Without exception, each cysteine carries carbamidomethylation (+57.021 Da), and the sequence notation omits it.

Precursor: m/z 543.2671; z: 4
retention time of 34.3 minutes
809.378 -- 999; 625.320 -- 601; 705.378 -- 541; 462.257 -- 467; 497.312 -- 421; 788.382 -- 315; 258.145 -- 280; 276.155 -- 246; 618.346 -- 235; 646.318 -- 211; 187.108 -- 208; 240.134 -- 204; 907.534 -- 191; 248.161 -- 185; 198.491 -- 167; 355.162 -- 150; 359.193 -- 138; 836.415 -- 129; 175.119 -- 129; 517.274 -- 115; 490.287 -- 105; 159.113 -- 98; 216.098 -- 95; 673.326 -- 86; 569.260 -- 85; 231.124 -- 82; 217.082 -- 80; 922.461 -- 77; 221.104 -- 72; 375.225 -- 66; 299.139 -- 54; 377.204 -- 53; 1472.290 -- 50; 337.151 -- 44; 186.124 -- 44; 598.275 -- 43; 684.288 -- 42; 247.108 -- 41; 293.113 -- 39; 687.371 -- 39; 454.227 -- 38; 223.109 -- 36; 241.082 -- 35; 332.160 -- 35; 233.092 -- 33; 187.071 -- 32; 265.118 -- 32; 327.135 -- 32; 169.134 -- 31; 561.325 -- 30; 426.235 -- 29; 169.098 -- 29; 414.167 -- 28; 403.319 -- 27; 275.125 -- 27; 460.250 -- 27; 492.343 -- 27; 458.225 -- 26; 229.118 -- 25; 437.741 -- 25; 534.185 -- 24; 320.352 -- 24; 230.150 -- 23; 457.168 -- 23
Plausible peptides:
1. [Gln->pyro-Glu]-QKDVDDGKHSQLMSGALETK (confident, 99%)
Mods: cyclisation to pyroglutamate on the N-terminus | Formula: C90H148N26O34S | Calculated monoisotopic mass: 2169.0372 Da | Error: +1.0 ppm | Intensity explained: 28% | Bonds covered: 12 of 19 | Protein match: Small ribosomal subunit protein uS13 (G4VH28) | Residues: 87-106 | Taxon: Schistosoma mansoni | Residues the ladder does not order: Q1-K2, G7-L12, T19-K20
Fragment annotation: 216.098 [int SGA], 223.109 [b2-NH3], 230.150 [y2-H2O], 240.134 [b2], 248.161 [y2], 337.151 [b3-H2O], 355.162 [b3], 359.193 [y3-H2O], 377.204 [y3], 426.235 [a4], 454.227 [b4], 458.225 [int KDVD], 490.287 [y4], 561.325 [y5], 569.260 [b5], 618.346 [y6], 684.288 [b6], 687.371 [y7-H2O], 705.378 [y7], 836.415 [y8]

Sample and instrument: Species: Schistosoma mansoni. Recorded for this sample: material: esophageal fragment; time: adult, 45 days after mouse infection. The protease used was trypsin.